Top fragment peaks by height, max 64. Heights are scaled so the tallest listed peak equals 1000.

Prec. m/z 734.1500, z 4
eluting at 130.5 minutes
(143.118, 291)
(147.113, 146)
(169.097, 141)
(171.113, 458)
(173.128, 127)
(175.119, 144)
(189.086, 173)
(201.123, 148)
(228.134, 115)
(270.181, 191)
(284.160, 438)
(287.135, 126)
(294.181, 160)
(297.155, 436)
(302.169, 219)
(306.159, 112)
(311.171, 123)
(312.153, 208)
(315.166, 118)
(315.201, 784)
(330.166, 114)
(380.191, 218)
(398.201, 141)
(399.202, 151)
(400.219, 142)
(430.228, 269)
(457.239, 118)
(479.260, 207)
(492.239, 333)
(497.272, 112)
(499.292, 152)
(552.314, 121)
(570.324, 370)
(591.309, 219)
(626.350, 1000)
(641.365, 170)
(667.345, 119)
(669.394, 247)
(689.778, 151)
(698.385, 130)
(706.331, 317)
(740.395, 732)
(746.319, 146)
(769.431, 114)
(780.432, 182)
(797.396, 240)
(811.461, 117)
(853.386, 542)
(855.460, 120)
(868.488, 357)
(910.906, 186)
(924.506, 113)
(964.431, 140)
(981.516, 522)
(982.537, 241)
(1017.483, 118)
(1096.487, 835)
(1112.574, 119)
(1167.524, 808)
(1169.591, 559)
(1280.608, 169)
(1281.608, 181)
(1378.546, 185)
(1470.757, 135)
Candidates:
1. AVSAQLVAAGVPAQTVTSIGMGALNPVDPAK [0.99]
Mods: none; Molecular formula: C128H217N35O41S; Calculated monoisotopic mass: 2932.5692 Da; Error: +0.6 ppm; Matched intensity: 50%; Bond coverage: 15 of 30; Protein: Putative outer membrane protein (yiaD, Q6MJK7); Position in protein: 159-189; Measured neutral mass: 2932.571 Da
Ion assignments:
- y1 +K, 147.11
- y3 +PA, 315.20
- y4 +D, 430.23
- y6 +PV, 626.35
- y7 +N, 740.40
- y9 +AL, 924.51
- y11 +MG, 1112.57
- y12 +G, 1169.59
- y15 +TSI, 1470.76
- b2 +AV, 171.11
- b5 +SAQ, 457.24
- b6 +L, 570.32
- b7 +V, 669.39
- b9 +AA, 811.46
- b10 +G, 868.49
- y2-17, 201.12
- b4-18, 311.17
- b6-18, 552.31
- a2, 143.12
- int(AGV), 228.13
- int(TVT-18), 284.16
- int(SAQ), 287.14
- int(PAQ), 297.16
- int(TVT), 302.17
- int(PVD), 312.15
- int(PAQT), 398.20
- int(SAQL), 400.22
- int(PAQTV), 497.27

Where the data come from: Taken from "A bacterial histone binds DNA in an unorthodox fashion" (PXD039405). Conditions of this sample: organism: Bdellovibrio bacteriovorus; material: cells; extract: whole cell extract; method: Q Exactive, HCD, 120 min gradient. The digestion used trypsin. Fragmentation used: HCD.